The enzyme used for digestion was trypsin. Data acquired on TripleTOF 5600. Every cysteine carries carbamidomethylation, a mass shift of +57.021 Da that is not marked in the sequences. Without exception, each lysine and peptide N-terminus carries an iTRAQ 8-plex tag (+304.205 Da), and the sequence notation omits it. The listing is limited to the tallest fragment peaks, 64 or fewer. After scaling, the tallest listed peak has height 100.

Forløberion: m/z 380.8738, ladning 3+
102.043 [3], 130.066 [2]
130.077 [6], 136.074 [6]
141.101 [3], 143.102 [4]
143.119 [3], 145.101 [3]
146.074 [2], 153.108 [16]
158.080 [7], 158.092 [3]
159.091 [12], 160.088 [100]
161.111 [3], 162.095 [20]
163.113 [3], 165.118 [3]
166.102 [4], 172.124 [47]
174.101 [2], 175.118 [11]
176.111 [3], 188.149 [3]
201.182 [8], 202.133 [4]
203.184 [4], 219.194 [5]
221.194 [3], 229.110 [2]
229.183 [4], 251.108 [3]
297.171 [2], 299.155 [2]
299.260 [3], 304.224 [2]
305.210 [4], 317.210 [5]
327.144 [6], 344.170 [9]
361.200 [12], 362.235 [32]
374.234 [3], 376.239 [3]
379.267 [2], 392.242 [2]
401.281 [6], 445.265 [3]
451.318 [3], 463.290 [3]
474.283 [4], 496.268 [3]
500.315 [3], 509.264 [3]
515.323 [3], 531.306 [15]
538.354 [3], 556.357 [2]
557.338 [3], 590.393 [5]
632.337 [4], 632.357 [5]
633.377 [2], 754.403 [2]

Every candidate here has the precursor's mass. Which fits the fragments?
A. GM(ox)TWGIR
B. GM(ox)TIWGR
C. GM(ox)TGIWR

Candidate C. Ion types: b and y; matched: 5 for A, 5 for B and 7 for C.

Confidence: confident
Annotation:
158.09	y1-NH3
159.09	imm. W
175.12	y1
344.17	y2-NH3
361.20	y2
362.24	b1
474.28	y3
509.26	b2
531.31	y4
632.36	y5